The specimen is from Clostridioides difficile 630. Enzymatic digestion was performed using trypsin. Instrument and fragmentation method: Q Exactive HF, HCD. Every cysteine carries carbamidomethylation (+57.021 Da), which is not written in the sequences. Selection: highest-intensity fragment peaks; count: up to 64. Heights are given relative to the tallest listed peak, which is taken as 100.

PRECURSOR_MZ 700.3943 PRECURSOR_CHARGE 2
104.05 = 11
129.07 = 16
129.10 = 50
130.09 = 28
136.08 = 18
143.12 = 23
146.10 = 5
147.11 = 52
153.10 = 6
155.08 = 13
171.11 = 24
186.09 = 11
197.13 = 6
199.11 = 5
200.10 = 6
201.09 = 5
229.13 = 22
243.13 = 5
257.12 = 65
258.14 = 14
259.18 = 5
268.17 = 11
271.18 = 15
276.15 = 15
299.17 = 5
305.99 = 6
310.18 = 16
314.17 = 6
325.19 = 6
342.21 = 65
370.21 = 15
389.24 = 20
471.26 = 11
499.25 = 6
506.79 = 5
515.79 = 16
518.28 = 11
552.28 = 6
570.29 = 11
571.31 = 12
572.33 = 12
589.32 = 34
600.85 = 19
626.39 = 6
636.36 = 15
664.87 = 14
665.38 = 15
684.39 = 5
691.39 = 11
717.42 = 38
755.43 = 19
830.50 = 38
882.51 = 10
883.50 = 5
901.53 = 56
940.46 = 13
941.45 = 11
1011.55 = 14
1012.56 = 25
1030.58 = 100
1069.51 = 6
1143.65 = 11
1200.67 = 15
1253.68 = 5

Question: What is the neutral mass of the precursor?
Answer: Neutral mass: 1398.774 Da; formula: (m/z − 1.00728) × 2.

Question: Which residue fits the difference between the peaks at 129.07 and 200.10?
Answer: Measured gap 71.03 versus residue mass 71.04: a match to alanine (A).

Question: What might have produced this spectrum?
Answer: AGAGIEALKAELEK
Probability correct: 0.99

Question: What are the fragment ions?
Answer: 129.07 (b2), 129.10 (y1-H2O), 130.09 (y1-NH3), 143.12 (int GI-CO), 147.11 (y1), 171.11 (int GI), 186.09 (int GAG), 200.10 (b3), 201.09 (int EA), 229.13 (a4), 243.13 (int IE), 257.12 (b4), 258.14 (y2-H2O), 276.15 (y2), 299.17 (int GAGI), 314.17 (int IEA), 342.21 (a5), 370.21 (b5), 389.24 (y3), 471.26 (a6), 499.25 (b6), 506.79 (y9-H2O^2), 515.79 (y9^2), 518.28 (y4), 552.28 (b7-H2O), 570.29 (b7), 571.31 (y5-H2O), 572.33 (y10^2), 589.32 (y5), 600.85 (y11^2), 636.36 (y12^2), 664.87 (y13^2), 665.38 (y13^2 iso1), 691.39 (precursor-H2O^2), 717.42 (y6), 830.50 (y7), 882.51 (b10), 901.53 (y8), 1011.55 (b11), 1012.56 (y9-H2O), 1030.58 (y9), 1143.65 (y10), 1253.68 (b13)

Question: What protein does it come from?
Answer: Small ribosomal subunit protein uS3 (rpsC, Q18CG5), residues 81 to 94.

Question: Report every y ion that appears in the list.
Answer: y1, y2, y3, y4, y5, y6, y7, y8, y9, y10, y11, y12 and y13.

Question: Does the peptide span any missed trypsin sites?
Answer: No cut occurred after K9, so the count is 1.